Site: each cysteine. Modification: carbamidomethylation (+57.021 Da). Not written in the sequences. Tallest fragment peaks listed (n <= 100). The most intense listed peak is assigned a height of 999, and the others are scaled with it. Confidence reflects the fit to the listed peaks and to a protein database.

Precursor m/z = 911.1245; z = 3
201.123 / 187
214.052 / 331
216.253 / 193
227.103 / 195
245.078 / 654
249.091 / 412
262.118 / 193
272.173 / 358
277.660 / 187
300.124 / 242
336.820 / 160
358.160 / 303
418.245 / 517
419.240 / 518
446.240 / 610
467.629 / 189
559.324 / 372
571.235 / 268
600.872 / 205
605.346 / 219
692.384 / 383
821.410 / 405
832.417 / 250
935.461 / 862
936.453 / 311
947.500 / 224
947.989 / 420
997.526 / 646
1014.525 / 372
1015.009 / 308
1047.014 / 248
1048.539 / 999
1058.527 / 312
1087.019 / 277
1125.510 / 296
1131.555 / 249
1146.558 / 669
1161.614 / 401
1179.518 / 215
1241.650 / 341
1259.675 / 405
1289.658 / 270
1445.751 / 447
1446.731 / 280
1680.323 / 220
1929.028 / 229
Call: GFLGAIPEPSDAEASQILNESSVFPR, 0.90
Elemental formula: C121H187N31O41
Monoisotopic mass: 2730.3501 Da
Error: +0.6 ppm
Bond coverage: 10 of 25
Source protein: Glutamine amidotransferase type-2 domain-containing protein (ASPBRDRAFT_56754, A0A1L9UEC3)
Residues: 437-462
Stretches of unproven order: G1-A5, P7-Q16, S22-V23, P25-R26
Matched peaks:
272.17 → y2
419.24 → y3
605.35 → y5
692.38 → y6
821.41 → y7
935.46 → y8
1048.54 → y9
1161.61 → y10
1087.02 → y20(2+)
446.24 → b5
559.32 → b6
418.25 → a5
571.24 → internal-PSDAEA

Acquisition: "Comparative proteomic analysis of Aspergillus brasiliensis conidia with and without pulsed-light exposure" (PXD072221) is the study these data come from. Species sampled: Aspergillus brasiliensis CBS 101740. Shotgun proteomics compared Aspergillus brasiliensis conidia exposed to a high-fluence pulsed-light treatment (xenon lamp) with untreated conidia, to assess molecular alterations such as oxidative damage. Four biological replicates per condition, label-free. Sample conditions: strain: CBS 101740; material: conidia; treatment: untreated control; dose: 0 J/cm2. Protease for the digest: trypsin. Tandem mass spectra were obtained on Q Exactive HF.